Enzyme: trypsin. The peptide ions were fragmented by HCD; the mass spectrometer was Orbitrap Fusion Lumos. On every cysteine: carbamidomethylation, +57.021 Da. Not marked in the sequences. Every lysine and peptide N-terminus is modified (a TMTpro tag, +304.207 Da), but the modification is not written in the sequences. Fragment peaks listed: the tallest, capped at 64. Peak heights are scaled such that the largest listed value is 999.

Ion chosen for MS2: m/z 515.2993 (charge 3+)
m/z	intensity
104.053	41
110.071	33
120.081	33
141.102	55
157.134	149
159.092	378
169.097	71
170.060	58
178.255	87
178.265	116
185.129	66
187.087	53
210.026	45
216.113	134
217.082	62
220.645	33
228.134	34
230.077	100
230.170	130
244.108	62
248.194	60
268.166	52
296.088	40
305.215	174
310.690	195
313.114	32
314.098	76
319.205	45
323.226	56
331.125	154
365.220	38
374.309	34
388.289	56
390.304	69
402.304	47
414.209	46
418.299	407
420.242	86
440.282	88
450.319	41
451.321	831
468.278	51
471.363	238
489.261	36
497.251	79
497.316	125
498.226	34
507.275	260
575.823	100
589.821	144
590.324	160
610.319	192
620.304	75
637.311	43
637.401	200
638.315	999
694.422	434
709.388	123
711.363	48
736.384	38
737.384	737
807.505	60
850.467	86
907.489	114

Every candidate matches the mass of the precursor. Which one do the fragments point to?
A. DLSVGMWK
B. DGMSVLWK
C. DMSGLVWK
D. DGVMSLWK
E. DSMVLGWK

E

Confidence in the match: very strong, 99%
Peak annotations: [(104.053, "immonium M"), (159.092, "immonium W"), (216.113, "internal GW-CO"), (244.108, "internal GW"), (305.215, "cleaved tag"), (310.690, "y2-NH3++"), (319.205, "y2++"), (420.242, "b1"), (451.321, "y1"), (489.261, "b2-H2O"), (507.275, "b2"), (610.319, "a3"), (620.304, "b3-H2O"), (637.401, "y2"), (638.315, "b3"), (694.422, "y3"), (709.388, "a4"), (737.384, "b4"), (807.505, "y4"), (850.467, "b5"), (907.489, "b6")]